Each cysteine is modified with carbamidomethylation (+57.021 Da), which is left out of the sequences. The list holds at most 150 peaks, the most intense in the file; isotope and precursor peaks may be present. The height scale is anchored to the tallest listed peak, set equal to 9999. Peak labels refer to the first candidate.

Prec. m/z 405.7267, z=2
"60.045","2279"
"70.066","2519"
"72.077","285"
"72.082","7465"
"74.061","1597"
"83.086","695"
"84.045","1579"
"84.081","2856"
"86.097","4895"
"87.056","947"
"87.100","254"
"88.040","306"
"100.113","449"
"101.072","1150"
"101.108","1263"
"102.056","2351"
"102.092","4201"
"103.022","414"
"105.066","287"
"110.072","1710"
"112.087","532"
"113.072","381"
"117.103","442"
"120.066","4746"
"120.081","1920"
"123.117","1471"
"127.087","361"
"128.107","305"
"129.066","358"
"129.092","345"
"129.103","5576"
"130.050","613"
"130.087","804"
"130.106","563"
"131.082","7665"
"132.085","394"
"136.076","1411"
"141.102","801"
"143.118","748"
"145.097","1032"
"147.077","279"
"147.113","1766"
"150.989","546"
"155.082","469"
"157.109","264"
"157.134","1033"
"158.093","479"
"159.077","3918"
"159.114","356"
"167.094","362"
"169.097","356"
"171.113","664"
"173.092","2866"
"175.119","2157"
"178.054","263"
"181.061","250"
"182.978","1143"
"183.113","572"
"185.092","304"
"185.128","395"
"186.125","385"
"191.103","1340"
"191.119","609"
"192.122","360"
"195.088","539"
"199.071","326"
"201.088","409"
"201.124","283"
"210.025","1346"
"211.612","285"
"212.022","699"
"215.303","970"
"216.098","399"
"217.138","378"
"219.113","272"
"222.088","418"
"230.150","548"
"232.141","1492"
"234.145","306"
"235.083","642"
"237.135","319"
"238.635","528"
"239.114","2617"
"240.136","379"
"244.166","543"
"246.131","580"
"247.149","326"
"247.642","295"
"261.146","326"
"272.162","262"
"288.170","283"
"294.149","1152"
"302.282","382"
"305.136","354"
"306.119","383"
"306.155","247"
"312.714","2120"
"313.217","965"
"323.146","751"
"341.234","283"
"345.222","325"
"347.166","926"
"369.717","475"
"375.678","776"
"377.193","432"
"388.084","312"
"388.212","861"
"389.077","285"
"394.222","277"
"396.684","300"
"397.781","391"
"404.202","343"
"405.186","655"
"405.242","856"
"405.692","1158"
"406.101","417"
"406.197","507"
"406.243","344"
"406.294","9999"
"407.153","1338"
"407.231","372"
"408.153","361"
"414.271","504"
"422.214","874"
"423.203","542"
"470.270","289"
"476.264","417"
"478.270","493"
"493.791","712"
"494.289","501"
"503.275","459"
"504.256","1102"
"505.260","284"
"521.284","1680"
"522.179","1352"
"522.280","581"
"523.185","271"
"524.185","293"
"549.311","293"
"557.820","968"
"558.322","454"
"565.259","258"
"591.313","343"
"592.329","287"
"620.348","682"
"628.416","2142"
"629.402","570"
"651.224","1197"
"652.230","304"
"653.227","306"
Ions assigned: y1 (120.066), y2 (191.103), b3 (323.146), b4 (422.214), b4++ (211.612), b5 (521.284), b5++ (261.146), b6 (620.348), y1-H2O (102.056), y2-H2O (173.092), y3-H2O (272.162), b3-H2O (305.136), b3-NH3 (306.119), b5-H2O (503.275), b5-NH3 (504.256), a1 (101.072), a2 (158.093), a4 (394.222), immonium V (72.082), immonium T (74.061), immonium Q-NH3 (84.045), immonium H (110.072), b5-NH3 isotope (505.260)
Match: QGHVVVAT - 98%
PTMs: none | Chemical formula: C35H59N11O11 | Precursor mass error: -0.9 ppm | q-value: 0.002 | Taxon: Ectocarpus siliculosus | Observed mass: 809.439 Da | Stretches of unproven order: Q1-H3

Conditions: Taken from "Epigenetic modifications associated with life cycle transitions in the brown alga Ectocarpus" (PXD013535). Source organism: Ectocarpus siliculosus. Recorded for this sample: strain: Ec32; material: histones from isolated nuclei; extract: acid-extracted histones, SDS-PAGE gel band, protease digest. enzyme=trypsin. Fragmentation: HCD; instrument: Q Exactive HF-X.